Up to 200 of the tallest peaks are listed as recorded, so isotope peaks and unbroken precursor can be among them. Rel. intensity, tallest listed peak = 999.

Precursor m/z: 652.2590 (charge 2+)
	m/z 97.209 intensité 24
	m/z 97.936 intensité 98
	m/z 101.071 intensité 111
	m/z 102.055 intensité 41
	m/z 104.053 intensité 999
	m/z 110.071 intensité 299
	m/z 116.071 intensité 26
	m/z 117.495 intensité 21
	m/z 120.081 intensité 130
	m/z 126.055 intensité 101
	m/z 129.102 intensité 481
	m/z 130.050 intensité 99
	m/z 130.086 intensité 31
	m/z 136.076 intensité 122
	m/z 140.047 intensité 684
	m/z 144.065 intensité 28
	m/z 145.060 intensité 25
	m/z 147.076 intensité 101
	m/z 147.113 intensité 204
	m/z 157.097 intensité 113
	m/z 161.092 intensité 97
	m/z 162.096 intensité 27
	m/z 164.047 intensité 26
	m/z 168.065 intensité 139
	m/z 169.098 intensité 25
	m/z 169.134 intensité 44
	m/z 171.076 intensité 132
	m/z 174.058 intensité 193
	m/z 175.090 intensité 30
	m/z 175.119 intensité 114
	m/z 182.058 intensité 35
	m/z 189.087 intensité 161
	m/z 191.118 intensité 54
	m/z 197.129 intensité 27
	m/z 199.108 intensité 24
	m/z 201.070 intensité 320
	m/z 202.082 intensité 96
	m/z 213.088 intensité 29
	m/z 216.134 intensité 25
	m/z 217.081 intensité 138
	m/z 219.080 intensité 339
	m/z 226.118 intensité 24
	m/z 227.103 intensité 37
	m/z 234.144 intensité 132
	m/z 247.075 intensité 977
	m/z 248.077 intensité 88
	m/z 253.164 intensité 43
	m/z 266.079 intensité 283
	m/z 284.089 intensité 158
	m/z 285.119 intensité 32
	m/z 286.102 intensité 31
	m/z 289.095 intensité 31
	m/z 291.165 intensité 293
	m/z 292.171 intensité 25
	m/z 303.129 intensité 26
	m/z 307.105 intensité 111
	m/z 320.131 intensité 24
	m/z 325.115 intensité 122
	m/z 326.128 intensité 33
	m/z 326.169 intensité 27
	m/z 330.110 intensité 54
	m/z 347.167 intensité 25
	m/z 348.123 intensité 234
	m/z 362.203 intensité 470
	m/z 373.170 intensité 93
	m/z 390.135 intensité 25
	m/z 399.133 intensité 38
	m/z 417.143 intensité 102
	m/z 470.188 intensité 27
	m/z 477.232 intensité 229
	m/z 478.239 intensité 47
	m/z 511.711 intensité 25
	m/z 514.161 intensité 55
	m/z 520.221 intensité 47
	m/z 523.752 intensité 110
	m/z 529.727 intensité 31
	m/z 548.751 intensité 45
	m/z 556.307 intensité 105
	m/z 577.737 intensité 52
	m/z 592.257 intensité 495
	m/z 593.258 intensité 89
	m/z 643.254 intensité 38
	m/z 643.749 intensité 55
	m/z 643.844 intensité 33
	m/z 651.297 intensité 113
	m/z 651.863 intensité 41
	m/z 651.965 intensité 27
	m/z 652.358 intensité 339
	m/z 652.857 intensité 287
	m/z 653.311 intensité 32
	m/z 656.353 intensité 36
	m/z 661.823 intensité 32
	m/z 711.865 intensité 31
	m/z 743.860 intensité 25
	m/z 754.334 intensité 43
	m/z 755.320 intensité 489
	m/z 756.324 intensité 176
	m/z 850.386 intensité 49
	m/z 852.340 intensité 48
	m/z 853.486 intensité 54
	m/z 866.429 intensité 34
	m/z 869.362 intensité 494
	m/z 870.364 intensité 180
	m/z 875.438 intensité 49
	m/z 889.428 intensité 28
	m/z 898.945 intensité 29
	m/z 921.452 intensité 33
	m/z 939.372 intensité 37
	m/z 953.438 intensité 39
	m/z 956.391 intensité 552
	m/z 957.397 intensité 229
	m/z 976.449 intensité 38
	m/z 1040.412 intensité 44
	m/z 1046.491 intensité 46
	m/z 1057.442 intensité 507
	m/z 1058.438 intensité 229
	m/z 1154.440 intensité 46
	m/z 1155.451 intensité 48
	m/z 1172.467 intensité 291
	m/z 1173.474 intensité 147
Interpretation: MDTSNYDDAGSK
How sure: almost certain, 99%
Mods: none; Molecular formula: C51H78N14O24S; Precursor mass error: +0.0 ppm; Share of listed intensity explained: 63%; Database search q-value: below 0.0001; Protein's organism: Nematostella vectensis; Measured neutral mass: 1302.503 Da; Order not fixed by the main ion series: none
Peak labels: {"147.113": "y1", "234.144": "y2", "291.165": "y3", "362.203": "y4", "477.232": "y5", "592.257": "y6", "755.320": "y7", "869.362": "y8", "956.391": "y9", "1057.442": "y10", "1172.467": "y11", "247.075": "b2", "348.123": "b3", "129.102": "y1-H2O", "130.086": "y1-NH3", "216.134": "y2-H2O", "852.340": "y8-NH3", "939.372": "y9-NH3", "470.188": "y9-NH3(2+)", "1040.412": "y10-NH3", "520.221": "y10-H2O(2+)", "1155.451": "y11-NH3", "577.737": "y11-H2O(2+)", "330.110": "b3-H2O", "417.143": "b4-H2O", "219.080": "a2", "320.131": "a3", "643.254": "p-H2O(2+)", "643.749": "p-NH3(2+)", "145.060": "internal GS", "161.092": "internal TS-CO", "171.076": "internal TS-H2O", "189.087": "internal TS", "202.082": "internal SN", "217.081": "internal DT", "285.119": "internal TSN-H2O", "303.129": "internal TSN", "104.053": "imm. M", "136.076": "imm. Y", "162.096": "internal TS-CO+i", "248.077": "b2+i", "292.171": "y3+i", "478.239": "y5+i", "593.258": "y6+i", "756.324": "y7+i", "870.364": "y8+i", "957.397": "y9+i", "1058.438": "y10+i", "1173.474": "y11+i"}

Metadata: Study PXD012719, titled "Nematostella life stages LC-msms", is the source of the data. The sample comes from Nematostella vectensis. Eggs dejellied with cysteine; lysis in 8 M urea/ammonium bicarbonate, DTT/iodoacetamide, trypsin digestion, C18 StageTip desalting; nanoUHPLC 180-min gradient on 50 cm PepMap C18, Q Exactive Plus, data-dependent top-15 HCD. Cleavage enzyme: trypsin. Fragmentation was done with HCD.